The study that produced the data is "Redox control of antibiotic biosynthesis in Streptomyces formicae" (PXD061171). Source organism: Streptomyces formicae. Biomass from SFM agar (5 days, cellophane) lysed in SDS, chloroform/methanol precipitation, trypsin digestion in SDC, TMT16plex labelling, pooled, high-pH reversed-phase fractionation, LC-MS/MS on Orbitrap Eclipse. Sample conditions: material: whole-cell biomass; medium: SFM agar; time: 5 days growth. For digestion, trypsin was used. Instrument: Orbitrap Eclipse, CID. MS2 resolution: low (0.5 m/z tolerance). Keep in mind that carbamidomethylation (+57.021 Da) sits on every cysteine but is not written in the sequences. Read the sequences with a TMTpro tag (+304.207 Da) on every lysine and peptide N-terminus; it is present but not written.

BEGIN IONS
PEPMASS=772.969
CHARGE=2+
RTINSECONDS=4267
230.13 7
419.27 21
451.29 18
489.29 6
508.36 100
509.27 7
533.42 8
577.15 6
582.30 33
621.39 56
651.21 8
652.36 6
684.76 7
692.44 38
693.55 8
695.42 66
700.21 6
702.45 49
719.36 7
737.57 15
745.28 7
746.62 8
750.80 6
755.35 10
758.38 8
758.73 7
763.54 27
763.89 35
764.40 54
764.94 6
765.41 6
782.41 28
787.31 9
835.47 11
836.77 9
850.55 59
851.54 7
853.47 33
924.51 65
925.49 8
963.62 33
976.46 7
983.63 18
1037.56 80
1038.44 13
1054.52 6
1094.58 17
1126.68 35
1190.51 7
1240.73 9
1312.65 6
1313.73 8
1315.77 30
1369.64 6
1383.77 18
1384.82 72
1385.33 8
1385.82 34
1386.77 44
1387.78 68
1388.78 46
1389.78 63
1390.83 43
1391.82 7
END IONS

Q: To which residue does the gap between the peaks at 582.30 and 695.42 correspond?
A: The spacing of 113.12 matches leucine or isoleucine (L/I), whose residue mass is 113.08.

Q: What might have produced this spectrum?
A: NYLSAAIGK
Certainty: 0.99

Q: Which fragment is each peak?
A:
508.36  y2
1037.56  b7
695.42  b3
924.51  b6
850.55  y6
621.39  y3
692.44  y4
1126.68  y8
763.89  precursor-H2O^2
963.62  y7
853.47  b5
582.30  b2
782.41  b4
763.54  y5
419.27  b1
451.29  y1
1094.58  b8
1038.44  b7 iso1
835.47  b5-H2O
925.49  b6 iso1
693.55  y4 iso1
509.27  y2 iso1
851.54  y6 iso1

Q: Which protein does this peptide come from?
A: Putative two-component system response regulator (KY5_2370, A0A291Q762), residues 176 to 184.

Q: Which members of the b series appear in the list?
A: b1, b2, b3, b4, b5, b6, b7 and b8.

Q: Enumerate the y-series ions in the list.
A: y1, y2, y3, y4, y5, y6, y7 and y8.

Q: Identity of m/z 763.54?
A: The signal at m/z 763.54 is annotated y5: the last 5 residues (AAIGK), charge 1+.